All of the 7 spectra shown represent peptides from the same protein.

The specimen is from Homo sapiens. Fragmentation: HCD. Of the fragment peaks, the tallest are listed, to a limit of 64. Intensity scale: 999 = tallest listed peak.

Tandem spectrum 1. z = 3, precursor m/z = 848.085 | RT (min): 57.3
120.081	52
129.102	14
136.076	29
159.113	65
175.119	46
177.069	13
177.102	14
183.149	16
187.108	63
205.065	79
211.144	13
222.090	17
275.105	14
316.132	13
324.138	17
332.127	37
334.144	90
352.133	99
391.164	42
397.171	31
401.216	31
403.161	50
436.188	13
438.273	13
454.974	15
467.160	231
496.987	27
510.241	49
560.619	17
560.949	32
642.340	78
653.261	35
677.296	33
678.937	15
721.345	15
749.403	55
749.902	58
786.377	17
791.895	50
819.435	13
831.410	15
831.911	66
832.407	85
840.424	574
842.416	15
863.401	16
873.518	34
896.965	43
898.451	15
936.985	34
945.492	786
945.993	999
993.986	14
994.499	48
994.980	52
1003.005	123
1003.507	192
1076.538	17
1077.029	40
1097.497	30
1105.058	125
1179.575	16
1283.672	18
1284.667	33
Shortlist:
* SVM[Oxidation]GFDPLPPSDTIYSYVRPER	0.99
Peak labels:
120.081	52	Imm-F
129.102	14	none
136.076	29	Imm-Y
159.113	65	a2
175.119	46	y1
177.069	13	int M[Oxidation]G-CO
177.102	14	none
183.149	16	int PL-CO
187.108	63	b2
205.065	79	int M[Oxidation]G
211.144	13	int PL
222.090	17	none
275.105	14	none
316.132	13	b3-H2O
324.138	17	none
332.127	37	none
334.144	90	b3
352.133	99	int M[Oxidation]GF
391.164	42	b4
397.171	31	int PPSD
401.216	31	y3
403.161	50	none
436.188	13	none
438.273	13	none
454.974	15	none
467.160	231	int M[Oxidation]GFD
496.987	27	none
510.241	49	none
560.619	17	none
560.949	32	none
642.340	78	y10++
653.261	35	b6
677.296	33	none
678.937	15	none
721.345	15	none
749.403	55	none
749.902	58	none
786.377	17	none
791.895	50	y13++
819.435	13	none
831.410	15	y14-H2O++
831.911	66	y14-NH3++
832.407	85	y14-NH3++ 13C
840.424	574	y14++
842.416	15	none
863.401	16	b8
873.518	34	none
896.965	43	y15++
898.451	15	none
936.985	34	y16-NH3++
945.492	786	y16++
945.993	999	y16++ 13C
993.986	14	none
994.499	48	y17-NH3++
994.980	52	none
1003.005	123	y17++
1003.507	192	y17++ 13C
1076.538	17	y18++
1077.029	40	none
1097.497	30	none
1105.058	125	y19++
1179.575	16	none
1283.672	18	y10
1284.667	33	none

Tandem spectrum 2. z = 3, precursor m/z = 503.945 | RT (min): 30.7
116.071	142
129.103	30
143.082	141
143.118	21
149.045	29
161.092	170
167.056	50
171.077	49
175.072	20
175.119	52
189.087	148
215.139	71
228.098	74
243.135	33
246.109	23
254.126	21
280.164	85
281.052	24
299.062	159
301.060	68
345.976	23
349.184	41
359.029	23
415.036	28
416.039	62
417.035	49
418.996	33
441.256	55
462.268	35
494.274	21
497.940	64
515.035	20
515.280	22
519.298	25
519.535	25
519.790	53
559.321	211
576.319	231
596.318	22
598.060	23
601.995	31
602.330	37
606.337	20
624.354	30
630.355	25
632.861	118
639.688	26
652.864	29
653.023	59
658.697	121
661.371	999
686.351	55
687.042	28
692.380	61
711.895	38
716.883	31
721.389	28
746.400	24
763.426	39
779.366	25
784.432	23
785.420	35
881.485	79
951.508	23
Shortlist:
* STGLNRPGPAPLSSR	0.99
Peak labels:
116.071	142	none
129.103	30	none
143.082	141	none
143.118	21	none
149.045	29	none
161.092	170	a2
167.056	50	none
171.077	49	b2-H2O
175.072	20	int SS
175.119	52	y1
189.087	148	b2
215.139	71	none
228.098	74	b3-H2O
243.135	33	none
246.109	23	b3
254.126	21	none
280.164	85	y5++
281.052	24	none
299.062	159	none
301.060	68	none
345.976	23	none
349.184	41	y3
359.029	23	none
415.036	28	none
416.039	62	none
417.035	49	none
418.996	33	none
441.256	55	int GLNR
462.268	35	y4
494.274	21	none
497.940	64	parent-H2O+++
515.035	20	none
515.280	22	none
519.298	25	y10++
519.535	25	none
519.790	53	none
559.321	211	y5
576.319	231	y11++
596.318	22	none
598.060	23	none
601.995	31	none
602.330	37	none
606.337	20	none
624.354	30	none
630.355	25	y6
632.861	118	y12++
639.688	26	none
652.864	29	y13-NH3++
653.023	59	none
658.697	121	none
661.371	999	y13++
686.351	55	none
687.042	28	none
692.380	61	none
711.895	38	y14++
716.883	31	none
721.389	28	none
746.400	24	none
763.426	39	none
779.366	25	none
784.432	23	y8
785.420	35	none
881.485	79	y9
951.508	23	b10

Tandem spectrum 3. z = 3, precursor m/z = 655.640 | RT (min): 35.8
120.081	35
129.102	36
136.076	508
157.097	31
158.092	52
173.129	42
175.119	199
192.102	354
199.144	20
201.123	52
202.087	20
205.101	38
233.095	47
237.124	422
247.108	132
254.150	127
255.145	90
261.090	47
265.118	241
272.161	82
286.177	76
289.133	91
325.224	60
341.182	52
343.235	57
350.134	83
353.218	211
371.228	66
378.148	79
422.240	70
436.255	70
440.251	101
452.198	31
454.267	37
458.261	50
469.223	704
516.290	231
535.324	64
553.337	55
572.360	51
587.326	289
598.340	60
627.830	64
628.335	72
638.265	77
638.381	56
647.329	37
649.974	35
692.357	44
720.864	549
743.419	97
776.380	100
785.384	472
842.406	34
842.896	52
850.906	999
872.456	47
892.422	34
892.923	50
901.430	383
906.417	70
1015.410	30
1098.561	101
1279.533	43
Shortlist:
* YTMEGERPEEGVAGGLNR	0.90
Peak labels:
120.081	35	none
129.102	36	int GV-CO
136.076	508	Imm-Y
157.097	31	int GV
158.092	52	y1-NH3
173.129	42	none
175.119	199	y1
192.102	354	none
199.144	20	none
201.123	52	none
202.087	20	none
205.101	38	int TM-CO
233.095	47	int TM
237.124	422	a2
247.108	132	b2-H2O
254.150	127	none
255.145	90	none
261.090	47	int ME
265.118	241	b2
272.161	82	none
286.177	76	none
289.133	91	none
325.224	60	none
341.182	52	none
343.235	57	none
350.134	83	none
353.218	211	none
371.228	66	none
378.148	79	b3-H2O
422.240	70	none
436.255	70	none
440.251	101	none
452.198	31	none
454.267	37	none
458.261	50	none
469.223	704	none
516.290	231	y5
535.324	64	none
553.337	55	none
572.360	51	none
587.326	289	y6
598.340	60	none
627.830	64	y12++
628.335	72	y12++ 13C
638.265	77	none
638.381	56	none
647.329	37	none
649.974	35	parent-NH3+++
692.357	44	y13++
720.864	549	y14++
743.419	97	y8
776.380	100	y15-H2O++
785.384	472	y15++
842.406	34	none
842.896	52	none
850.906	999	y16++
872.456	47	y9
892.422	34	y17-H2O++
892.923	50	y17-NH3++
901.430	383	y17++
906.417	70	none
1015.410	30	none
1098.561	101	y11
1279.533	43	b11

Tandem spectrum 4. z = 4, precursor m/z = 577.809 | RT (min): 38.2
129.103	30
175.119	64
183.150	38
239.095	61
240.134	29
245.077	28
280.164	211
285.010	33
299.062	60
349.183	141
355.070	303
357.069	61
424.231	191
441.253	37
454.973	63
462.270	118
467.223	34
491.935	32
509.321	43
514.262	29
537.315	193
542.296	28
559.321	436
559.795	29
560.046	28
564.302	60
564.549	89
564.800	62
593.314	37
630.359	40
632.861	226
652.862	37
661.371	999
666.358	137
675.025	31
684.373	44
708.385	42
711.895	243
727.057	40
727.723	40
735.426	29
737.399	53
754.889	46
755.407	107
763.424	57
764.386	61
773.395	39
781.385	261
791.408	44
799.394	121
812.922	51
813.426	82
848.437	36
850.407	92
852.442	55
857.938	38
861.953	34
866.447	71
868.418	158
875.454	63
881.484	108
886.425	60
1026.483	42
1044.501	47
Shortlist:
* [Carbamyl]-LERIEDSTGLNRPGPAPLSSR	0.99
Peak labels:
129.103	30	a1
175.119	64	y1
183.150	38	none
239.095	61	none
240.134	29	none
245.077	28	int ED
280.164	211	y5++
285.010	33	none
299.062	60	none
349.183	141	y3
355.070	303	none
357.069	61	none
424.231	191	b3-H2O
441.253	37	y9++
454.973	63	none
462.270	118	y4
467.223	34	none
491.935	32	none
509.321	43	none
514.262	29	int RIED
537.315	193	b4-H2O
542.296	28	y5-NH3
559.321	436	y5
559.795	29	none
560.046	28	none
564.302	60	none
564.549	89	none
564.800	62	none
593.314	37	none
630.359	40	y6
632.861	226	y12++
652.862	37	y13-NH3++
661.371	999	y13++
666.358	137	b5-H2O
675.025	31	y19+++
684.373	44	b5
708.385	42	none
711.895	243	y14++
727.057	40	none
727.723	40	none
735.426	29	none
737.399	53	none
754.889	46	none
755.407	107	y15++
763.424	57	none
764.386	61	none
773.395	39	none
781.385	261	b6-H2O
791.408	44	b14++
799.394	121	b6
812.922	51	y16++
813.426	82	y16++ 13C
848.437	36	none
850.407	92	none
852.442	55	none
857.938	38	none
861.953	34	none
866.447	71	b16-H2O++
868.418	158	b7-H2O
875.454	63	b16++
881.484	108	y9
886.425	60	b7
1026.483	42	b9-H2O
1044.501	47	b9

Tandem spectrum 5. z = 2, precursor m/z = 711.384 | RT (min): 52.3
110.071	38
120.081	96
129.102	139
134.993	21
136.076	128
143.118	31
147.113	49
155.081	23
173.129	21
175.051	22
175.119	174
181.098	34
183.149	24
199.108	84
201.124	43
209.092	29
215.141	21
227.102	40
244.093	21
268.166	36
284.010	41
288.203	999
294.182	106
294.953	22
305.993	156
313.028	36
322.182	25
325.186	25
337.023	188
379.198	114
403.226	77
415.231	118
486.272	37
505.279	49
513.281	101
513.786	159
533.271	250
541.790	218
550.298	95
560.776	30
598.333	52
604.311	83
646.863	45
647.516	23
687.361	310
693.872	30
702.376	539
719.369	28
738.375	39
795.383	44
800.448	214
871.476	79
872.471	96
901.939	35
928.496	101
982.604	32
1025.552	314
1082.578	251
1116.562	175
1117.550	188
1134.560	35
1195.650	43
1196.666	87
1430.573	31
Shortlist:
* EPLGPGALHFDLR	0.99
Peak labels:
110.071	38	Imm-H
120.081	96	Imm-F
129.102	139	none
134.993	21	none
136.076	128	none
143.118	31	none
147.113	49	none
155.081	23	int GP
173.129	21	none
175.051	22	none
175.119	174	y1
181.098	34	none
183.149	24	none
199.108	84	a2
201.124	43	none
209.092	29	b2-H2O
215.141	21	none
227.102	40	b2
244.093	21	none
268.166	36	int PLG
284.010	41	none
288.203	999	y2
294.182	106	none
294.953	22	none
305.993	156	none
313.028	36	none
322.182	25	b3-H2O
325.186	25	int LGPG
337.023	188	none
379.198	114	b4-H2O
403.226	77	y3
415.231	118	none
486.272	37	none
505.279	49	none
513.281	101	y9++
513.786	159	none
533.271	250	b6-H2O
541.790	218	y10++
550.298	95	y4
560.776	30	none
598.333	52	y11++
604.311	83	b7-H2O
646.863	45	y12++
647.516	23	none
687.361	310	y5
693.872	30	none
702.376	539	parent-H2O++
719.369	28	none
738.375	39	none
795.383	44	none
800.448	214	y6
871.476	79	y7
872.471	96	b9
901.939	35	none
928.496	101	y8
982.604	32	none
1025.552	314	y9
1082.578	251	y10
1116.562	175	b11-H2O
1117.550	188	none
1134.560	35	b11
1195.650	43	y11
1196.666	87	none
1430.573	31	none

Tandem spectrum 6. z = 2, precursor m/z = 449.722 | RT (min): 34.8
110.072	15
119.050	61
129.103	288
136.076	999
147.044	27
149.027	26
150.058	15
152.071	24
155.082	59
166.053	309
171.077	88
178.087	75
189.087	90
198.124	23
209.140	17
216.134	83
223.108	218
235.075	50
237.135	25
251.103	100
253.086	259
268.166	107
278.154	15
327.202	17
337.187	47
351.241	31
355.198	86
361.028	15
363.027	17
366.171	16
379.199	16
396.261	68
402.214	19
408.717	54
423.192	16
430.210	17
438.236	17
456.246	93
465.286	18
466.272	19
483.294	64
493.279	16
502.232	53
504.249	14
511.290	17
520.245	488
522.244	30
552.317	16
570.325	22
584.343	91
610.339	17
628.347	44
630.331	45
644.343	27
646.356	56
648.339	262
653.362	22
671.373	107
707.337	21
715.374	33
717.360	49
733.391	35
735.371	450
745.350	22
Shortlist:
* YSKPGLSM[Oxidation]	0.99
Peak labels:
110.072	15	none
119.050	61	none
129.103	288	none
136.076	999	Imm-Y
147.044	27	none
149.027	26	none
150.058	15	none
152.071	24	none
155.082	59	int PG
166.053	309	y1
171.077	88	none
178.087	75	none
189.087	90	y2-CH4SO
198.124	23	int SK-H2O
209.140	17	none
216.134	83	int SK
223.108	218	a2
235.075	50	y2-H2O
237.135	25	none
251.103	100	b2
253.086	259	y2
268.166	107	int PGL
278.154	15	none
327.202	17	none
337.187	47	none
351.241	31	none
355.198	86	int PGLS
361.028	15	none
363.027	17	none
366.171	16	y3
379.199	16	b3
396.261	68	int KPGL
402.214	19	none
408.717	54	none
423.192	16	y4
430.210	17	none
438.236	17	none
456.246	93	y5-CH4SO
465.286	18	none
466.272	19	none
483.294	64	none
493.279	16	none
502.232	53	y5-H2O
504.249	14	none
511.290	17	none
520.245	488	y5
522.244	30	none
552.317	16	none
570.325	22	none
584.343	91	y6-CH4SO
610.339	17	none
628.347	44	b6-H2O
630.331	45	y6-H2O
644.343	27	none
646.356	56	b6
648.339	262	y6
653.362	22	none
671.373	107	y7-CH4SO
707.337	21	none
715.374	33	b7-H2O
717.360	49	y7-H2O
733.391	35	b7
735.371	450	y7
745.350	22	none

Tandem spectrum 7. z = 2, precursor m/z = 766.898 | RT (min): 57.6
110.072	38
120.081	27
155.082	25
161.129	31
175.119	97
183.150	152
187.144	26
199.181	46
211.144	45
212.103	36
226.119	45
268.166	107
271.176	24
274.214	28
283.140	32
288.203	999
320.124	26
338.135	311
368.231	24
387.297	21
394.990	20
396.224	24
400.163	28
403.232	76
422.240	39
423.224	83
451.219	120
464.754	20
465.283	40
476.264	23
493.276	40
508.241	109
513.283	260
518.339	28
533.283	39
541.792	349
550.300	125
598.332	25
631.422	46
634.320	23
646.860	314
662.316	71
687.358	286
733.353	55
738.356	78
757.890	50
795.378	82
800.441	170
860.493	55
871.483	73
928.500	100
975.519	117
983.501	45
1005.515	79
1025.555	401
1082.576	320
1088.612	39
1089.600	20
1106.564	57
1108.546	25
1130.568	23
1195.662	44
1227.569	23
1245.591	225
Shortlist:
* [Gln->pyro-Glu]-QEPLGPGALHFDLR	0.99
Peak labels:
110.072	38	Imm-H
120.081	27	Imm-F
155.082	25	int GP
161.129	31	none
175.119	97	y1
183.150	152	int PL-CO
187.144	26	none
199.181	46	none
211.144	45	int PL
212.103	36	int GPG
226.119	45	int PGA
268.166	107	int PLG
271.176	24	y2-NH3
274.214	28	none
283.140	32	int GPGA
288.203	999	y2
320.124	26	b3-H2O
338.135	311	b3
368.231	24	none
387.297	21	none
394.990	20	none
396.224	24	none
400.163	28	int HFD
403.232	76	y3
422.240	39	int PLGPG
423.224	83	a4
451.219	120	b4
464.754	20	y8++
465.283	40	none
476.264	23	int PGALH
493.276	40	int PLGPGA
508.241	109	b5
513.283	260	y9++
518.339	28	none
533.283	39	y10-NH3++
541.792	349	y10++
550.300	125	y4
598.332	25	y11++
631.422	46	none
634.320	23	a7
646.860	314	y12++
662.316	71	b7
687.358	286	y5
733.353	55	b8
738.356	78	none
757.890	50	parent-H2O++
795.378	82	none
800.441	170	y6
860.493	55	none
871.483	73	y7
928.500	100	y8
975.519	117	none
983.501	45	b10
1005.515	79	none
1025.555	401	y9
1082.576	320	y10
1088.612	39	none
1089.600	20	none
1106.564	57	none
1108.546	25	none
1130.568	23	b11
1195.662	44	y11
1227.569	23	none
1245.591	225	b12

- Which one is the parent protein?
  Ribosome quality control complex subunit TCF25 (TCF25, Q9BQ70).

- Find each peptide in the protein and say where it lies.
  QEPLGPGALHFDLR (16-29), EPLGPGALHFDLR (17-29), LERIEDSTGLNRPGPAPLSSR (154-174), STGLNRPGPAPLSSR (160-174), YSKPGLSM (229-236), SVMGFDPLPPSDTIYSYVRPER (579-600), YTMEGERPEEGVAGGLNR (621-638).

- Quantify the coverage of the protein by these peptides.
  Sequence coverage is 12% (83 of 676 residues).